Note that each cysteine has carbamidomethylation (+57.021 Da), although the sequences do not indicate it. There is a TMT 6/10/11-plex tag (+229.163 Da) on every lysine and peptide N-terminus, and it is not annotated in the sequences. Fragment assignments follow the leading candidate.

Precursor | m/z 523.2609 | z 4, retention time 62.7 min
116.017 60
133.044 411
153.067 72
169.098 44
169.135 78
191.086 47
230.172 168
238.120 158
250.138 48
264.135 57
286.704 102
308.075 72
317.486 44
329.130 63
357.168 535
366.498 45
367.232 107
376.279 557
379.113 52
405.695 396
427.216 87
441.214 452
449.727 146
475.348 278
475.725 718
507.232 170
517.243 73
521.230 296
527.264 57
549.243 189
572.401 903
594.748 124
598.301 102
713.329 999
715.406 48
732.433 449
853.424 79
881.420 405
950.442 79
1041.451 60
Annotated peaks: [(133.044, "immonium C(cam)"), (169.098, "internal PA"), (230.172, "tag ion"), (264.135, "b(2)++"), (286.704, "y(3)++"), (308.075, "internal CM(ox)"), (329.130, "internal PAC"), (357.168, "b(4)++"), (367.232, "b(1)"), (376.279, "y(1)"), (379.113, "internal ACM(ox)"), (405.695, "b(5)++"), (441.214, "b(6)++"), (475.348, "y(2)"), (521.230, "b(7)++"), (527.264, "b(2)"), (572.401, "y(3)"), (594.748, "b(8)++"), (598.301, "b(3)"), (713.329, "b(4)"), (715.406, "y(4)-NH3"), (732.433, "y(4)"), (853.424, "a(6)"), (881.420, "b(6)"), (1041.451, "b(7)")]
Proposed sequence: HCADPACM(ox)AVCPVK [99%]
Molecular formula: C81[13C]8H146N22[15N]2O25S4; Theoretical neutral mass: 2088.9983 Da; Precursor error: +7.7 ppm; Source protein: 4Fe-4S ferredoxin iron-sulfur binding domain protein (Dhaf_3360, B8G2M8); Location: 103-116; Organism: Desulfitobacterium hafniense; Measured neutral mass: 2089.014 Da; Termini: one end was not made by the enzyme; Order not fixed by the main ion series: A9-V10

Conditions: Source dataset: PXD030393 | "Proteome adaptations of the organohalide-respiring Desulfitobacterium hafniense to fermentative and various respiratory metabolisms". The sample was prepared from Desulfitobacterium hafniense DCB-2. Conditions of this sample: strain: DCB-2; material: cells; extract: OFF-Gel peptide fraction; fraction: 09. The enzyme used for digestion was trypsin. The instrument in this experiment was Orbitrap Fusion Lumos; ions were fragmented by HCD.